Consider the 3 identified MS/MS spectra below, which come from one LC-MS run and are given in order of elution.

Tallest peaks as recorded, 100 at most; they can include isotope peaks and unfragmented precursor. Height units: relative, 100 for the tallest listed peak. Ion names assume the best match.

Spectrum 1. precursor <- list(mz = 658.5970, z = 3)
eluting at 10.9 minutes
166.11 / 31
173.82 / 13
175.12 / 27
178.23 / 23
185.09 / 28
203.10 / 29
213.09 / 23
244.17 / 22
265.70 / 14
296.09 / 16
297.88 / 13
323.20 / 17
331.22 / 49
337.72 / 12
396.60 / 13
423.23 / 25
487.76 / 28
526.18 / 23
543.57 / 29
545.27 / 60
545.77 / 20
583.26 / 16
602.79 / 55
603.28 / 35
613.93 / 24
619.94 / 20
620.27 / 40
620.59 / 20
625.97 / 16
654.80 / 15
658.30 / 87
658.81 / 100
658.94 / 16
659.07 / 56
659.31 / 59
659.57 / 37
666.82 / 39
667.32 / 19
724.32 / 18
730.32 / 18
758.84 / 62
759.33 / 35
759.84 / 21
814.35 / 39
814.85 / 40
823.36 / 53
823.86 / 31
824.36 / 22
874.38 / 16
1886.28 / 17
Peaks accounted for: {"175.12": "y1", "331.22": "y2", "166.11": "y2(2+)", "323.20": "y5(2+)", "423.23": "y7(2+)", "487.76": "y8(2+)", "545.27": "y9(2+)", "602.79": "y10(2+)", "666.82": "y11(2+)", "724.32": "y12(2+)", "758.84": "y13-98(2+)", "823.36": "y14-98(2+)", "213.09": "b2-18", "203.10": "a2", "545.77": "y9(2+)+i", "667.32": "y11(2+)+i", "823.86": "y14-98(2+)+i", "824.36": "y14-98(2+)+2i"}
Possible sequences:
#1 ETES(ph)DQDDEAEKADRR - 0.99
Elemental formula: C72H117N24O39P
Precursor mass error: +2.2 ppm

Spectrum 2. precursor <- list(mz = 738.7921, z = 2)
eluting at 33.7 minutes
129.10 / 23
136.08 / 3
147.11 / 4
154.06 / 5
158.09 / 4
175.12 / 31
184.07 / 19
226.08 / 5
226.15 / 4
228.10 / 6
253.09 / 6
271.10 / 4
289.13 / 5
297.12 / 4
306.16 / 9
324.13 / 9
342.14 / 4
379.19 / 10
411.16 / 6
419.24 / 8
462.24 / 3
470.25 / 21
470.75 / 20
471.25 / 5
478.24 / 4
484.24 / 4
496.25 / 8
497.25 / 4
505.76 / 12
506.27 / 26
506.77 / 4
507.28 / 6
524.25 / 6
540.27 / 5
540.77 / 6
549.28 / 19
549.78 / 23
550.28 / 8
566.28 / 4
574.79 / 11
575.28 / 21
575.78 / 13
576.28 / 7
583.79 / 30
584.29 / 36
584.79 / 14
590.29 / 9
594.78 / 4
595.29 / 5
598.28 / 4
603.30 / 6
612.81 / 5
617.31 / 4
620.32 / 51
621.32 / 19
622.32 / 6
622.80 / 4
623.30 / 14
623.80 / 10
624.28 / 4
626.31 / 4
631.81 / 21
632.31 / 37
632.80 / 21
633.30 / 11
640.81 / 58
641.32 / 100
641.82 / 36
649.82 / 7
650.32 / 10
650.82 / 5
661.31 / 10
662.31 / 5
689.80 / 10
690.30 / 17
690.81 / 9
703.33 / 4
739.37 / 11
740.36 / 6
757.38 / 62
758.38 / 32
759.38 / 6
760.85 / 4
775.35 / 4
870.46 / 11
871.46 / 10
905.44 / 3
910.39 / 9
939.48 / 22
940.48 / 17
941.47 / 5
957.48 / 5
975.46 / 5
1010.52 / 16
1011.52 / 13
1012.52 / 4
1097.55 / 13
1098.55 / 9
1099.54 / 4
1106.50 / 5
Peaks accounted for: {"175.12": "y1", "306.16": "y2", "419.24": "y3", "506.27": "y4", "620.32": "y5", "757.38": "y6", "379.19": "y6(2+)", "870.46": "y7", "158.09": "y1-17", "289.13": "y2-17", "603.30": "y5-17", "939.48": "y8-98", "470.25": "y8-98(2+)", "1010.52": "y9-98", "505.76": "y9-98(2+)", "1097.55": "y10-98", "549.28": "y10-98(2+)", "184.07": "b3-98", "271.10": "b4-98", "342.14": "b5-98", "689.80": "parent-98(2+)", "470.75": "y8-98(2+)+i", "471.25": "y8-98(2+)+2i", "507.28": "y4+i", "549.78": "y10-98(2+)+i", "550.28": "y10-98(2+)+2i", "621.32": "y5+i", "622.32": "y5+2i", "690.30": "parent-98(2+)+i", "690.81": "parent-98(2+)+2i", "758.38": "y6+i", "759.38": "y6+2i", "871.46": "y7+i", "940.48": "y8-98+i", "1011.52": "y9-98+i", "1012.52": "y9-98+2i", "1098.55": "y10-98+i"}
Possible sequences:
#1 GGS(ph)SAS(ph)LHNSLMR - 0.99
Elemental formula: C52H91N19O25P2S
Precursor mass error: +4.5 ppm

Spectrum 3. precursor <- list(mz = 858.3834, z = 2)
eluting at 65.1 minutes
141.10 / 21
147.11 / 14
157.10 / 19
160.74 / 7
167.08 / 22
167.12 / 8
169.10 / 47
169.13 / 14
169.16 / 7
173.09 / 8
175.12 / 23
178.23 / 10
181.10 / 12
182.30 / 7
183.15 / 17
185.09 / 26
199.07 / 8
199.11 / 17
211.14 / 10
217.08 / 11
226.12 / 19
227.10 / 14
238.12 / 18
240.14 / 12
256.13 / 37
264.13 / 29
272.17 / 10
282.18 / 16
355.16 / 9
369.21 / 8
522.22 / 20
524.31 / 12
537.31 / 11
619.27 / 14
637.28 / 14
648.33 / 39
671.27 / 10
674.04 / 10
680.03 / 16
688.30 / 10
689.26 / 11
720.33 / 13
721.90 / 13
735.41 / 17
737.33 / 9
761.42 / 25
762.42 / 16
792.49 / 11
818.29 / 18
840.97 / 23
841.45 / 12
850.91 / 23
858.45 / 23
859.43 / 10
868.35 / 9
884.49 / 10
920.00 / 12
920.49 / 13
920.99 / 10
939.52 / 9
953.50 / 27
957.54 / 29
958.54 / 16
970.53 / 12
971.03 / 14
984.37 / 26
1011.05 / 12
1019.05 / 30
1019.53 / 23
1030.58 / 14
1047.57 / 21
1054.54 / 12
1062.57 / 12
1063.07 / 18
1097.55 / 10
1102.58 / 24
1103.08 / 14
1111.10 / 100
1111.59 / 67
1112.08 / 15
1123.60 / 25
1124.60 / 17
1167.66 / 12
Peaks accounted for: {"175.12": "y1", "272.17": "y2", "169.10": "b2", "256.13": "b3", "369.21": "b4", "537.31": "b6", "238.12": "b3-18", "141.10": "a2"}
Possible sequences:
#1 APSLPAPPPS(ph)GAPGS(ph)PR - 0.90
Elemental formula: C69H112N20O27P2
Precursor mass error: +2.4 ppm
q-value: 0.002

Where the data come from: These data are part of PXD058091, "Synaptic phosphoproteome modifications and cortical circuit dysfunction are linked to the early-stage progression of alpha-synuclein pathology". The sample derives from Mus musculus. Conditions of this sample: strain: C57; material: sensorimotor cortex homogenate; treatment: monomeric alpha-synuclein (control); time: 3 months post-injection; extract: phosphopeptide enrichment (PolyMAC). Enzyme used for proteolysis: trypsin. The peptide ions were fragmented by HCD; the mass spectrometer was Orbitrap Fusion Lumos.